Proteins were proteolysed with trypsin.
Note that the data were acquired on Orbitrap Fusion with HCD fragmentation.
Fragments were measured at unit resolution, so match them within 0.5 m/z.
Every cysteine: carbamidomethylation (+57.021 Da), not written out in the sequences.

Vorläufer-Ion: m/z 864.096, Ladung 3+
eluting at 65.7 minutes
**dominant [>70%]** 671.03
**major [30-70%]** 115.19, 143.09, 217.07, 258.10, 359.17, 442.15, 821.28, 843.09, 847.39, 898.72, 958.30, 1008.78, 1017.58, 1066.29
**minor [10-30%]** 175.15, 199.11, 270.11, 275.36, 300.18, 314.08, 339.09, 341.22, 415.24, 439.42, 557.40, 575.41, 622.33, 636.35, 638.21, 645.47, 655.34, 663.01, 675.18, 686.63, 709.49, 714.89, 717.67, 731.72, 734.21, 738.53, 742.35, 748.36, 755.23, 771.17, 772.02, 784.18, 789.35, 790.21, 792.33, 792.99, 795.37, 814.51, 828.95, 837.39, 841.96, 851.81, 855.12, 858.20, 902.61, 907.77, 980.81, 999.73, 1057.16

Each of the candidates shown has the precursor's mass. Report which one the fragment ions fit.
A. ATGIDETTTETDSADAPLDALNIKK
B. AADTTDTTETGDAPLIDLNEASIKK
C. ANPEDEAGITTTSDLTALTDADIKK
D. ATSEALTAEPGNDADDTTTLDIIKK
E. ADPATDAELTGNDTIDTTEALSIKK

AADTTDTTETGDAPLIDLNEASIKK, choice B. The b and y ion matches total 3 for A, 17 for B, 4 for C, 2 for D and 3 for E.

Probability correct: 99%
Marked peaks: a2 (115.19) | b2 (143.09) | b3 (258.10) | y2 (275.36) | b4-H2O (341.22) | b4 (359.17) | y12++ (671.03) | y7 (789.35) | y15++ (792.33) | y16++ (843.09) | parent-H2O+++ (858.20) | y8 (902.61) | y17++ (907.77) | y18++ or b19++ (958.30) | y19++ (1008.78) | y9 (1017.58) | y20-H2O++ (1057.16) | y20++ (1066.29)